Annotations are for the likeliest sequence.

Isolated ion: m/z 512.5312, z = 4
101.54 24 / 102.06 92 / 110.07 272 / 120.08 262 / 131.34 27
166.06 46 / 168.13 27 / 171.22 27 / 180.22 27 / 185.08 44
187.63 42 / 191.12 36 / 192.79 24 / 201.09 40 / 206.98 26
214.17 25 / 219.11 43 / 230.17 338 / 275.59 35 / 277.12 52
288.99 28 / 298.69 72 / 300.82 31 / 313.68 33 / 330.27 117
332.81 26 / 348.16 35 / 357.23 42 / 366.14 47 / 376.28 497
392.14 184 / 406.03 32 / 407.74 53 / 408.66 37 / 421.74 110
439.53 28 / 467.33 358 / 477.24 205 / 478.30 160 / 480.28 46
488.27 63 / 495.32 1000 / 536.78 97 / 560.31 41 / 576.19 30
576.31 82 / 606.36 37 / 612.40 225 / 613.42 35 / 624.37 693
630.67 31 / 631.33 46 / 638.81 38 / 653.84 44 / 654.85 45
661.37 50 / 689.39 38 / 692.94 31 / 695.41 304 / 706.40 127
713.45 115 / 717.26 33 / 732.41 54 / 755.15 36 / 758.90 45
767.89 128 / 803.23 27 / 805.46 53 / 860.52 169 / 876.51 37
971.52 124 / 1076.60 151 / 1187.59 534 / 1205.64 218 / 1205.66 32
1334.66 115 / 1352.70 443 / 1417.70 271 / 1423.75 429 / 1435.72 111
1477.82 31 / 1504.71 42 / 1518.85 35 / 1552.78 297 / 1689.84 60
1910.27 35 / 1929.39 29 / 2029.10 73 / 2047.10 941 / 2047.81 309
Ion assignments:
376.28: y1 +K(+229.16)
612.40: y3 +VH
713.45: y4 +T
357.23: y4++
860.52: y5 +F
488.27: y6++ +D
1076.60: y7 +T
1205.64: y8 +E
1352.70: y9 +F
1423.75: y10 +A
1552.78: y11 +E
1689.84: y12 +H
495.32: b2 +K(+229.16)H
624.37: b3 +E
695.41: b4 +A
421.74: b5++ +F
971.52: b6 +E
536.78: b7++ +T
1187.59: b8 +D
1334.66: b9 +F
1435.72: b10 +T
767.89: b11++ +V
478.30: b2-NH3
606.36: b3-H2O
1417.70: b10-H2O
330.27: a1
467.33: a2
2047.10: precursor
201.09: internal-EA
219.11: internal-AF
277.12: internal-FE
348.16: internal-EAF
102.06: immonium E
110.07: immonium H
120.08: immonium F
230.17: tag ion
Candidates, best first:
#1 K(+229.16)HEAFETDFTVHK(+229.16) [95%]
PTMs: a TMT 6/10/11-plex tag on K1 and a TMT 6/10/11-plex tag on K13 | Calculated mass: 2046.0940 Da | Precursor mass error: +0.8 ppm | Taxon: Mus musculus

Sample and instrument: The sample derives from Mus musculus. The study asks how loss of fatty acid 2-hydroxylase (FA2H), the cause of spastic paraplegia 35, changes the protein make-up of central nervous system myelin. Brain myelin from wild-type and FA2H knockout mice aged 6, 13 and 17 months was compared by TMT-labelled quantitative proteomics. Recorded for this sample: material: brain myelin; mixed conditions: wild type and FA2H knockout at 6, 13 and 17 months. The proteins had been digested by trypsin. The instrument in this experiment was LTQ Orbitrap Velos. These are deconvoluted peaks, so an ion of higher charge, the precursor included, can appear at its 1+ m/z.